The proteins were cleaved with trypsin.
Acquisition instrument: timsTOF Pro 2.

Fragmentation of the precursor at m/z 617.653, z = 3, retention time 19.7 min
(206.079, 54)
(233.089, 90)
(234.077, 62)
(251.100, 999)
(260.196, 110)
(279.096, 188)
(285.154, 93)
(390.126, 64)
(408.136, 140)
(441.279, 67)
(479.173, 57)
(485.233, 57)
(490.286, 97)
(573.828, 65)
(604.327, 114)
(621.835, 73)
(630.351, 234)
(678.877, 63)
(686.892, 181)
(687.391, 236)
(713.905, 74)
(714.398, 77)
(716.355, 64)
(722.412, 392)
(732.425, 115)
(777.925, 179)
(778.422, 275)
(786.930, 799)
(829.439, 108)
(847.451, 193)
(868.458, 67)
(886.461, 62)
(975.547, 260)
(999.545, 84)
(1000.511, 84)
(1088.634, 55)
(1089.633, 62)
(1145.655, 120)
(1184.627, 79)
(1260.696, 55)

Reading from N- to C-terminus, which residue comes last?
Lysine [K].

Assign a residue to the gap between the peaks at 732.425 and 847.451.
Difference 115.026, in line with aspartate (D) (residue mass 115.027).

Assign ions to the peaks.
251.100,a2
260.196,y2
279.096,b2
285.154,internal LNG
390.126,b3-H2O
408.136,b3
479.173,b4
490.286,y4
604.327,y5
621.835,y11-NH3++
630.351,y11++
686.892,y12++
687.391,y12++ 13C
713.905,y13-NH3++
722.412,y13++
732.425,y6
777.925,y14-H2O++
778.422,y14-NH3++
786.930,y14++
829.439,y7-H2O
847.451,y7
868.458,y15++
975.547,y8
1088.634,y9
1089.633,y9 13C
1145.655,y10

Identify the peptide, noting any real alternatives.
DYEALNGLKDKNTELK
Confidence: 99%

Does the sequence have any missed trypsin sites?
After K9 and K11; 2 in total.

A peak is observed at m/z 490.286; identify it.
m/z 490.286: y4, the last 4 residues (TELK), charge 1+.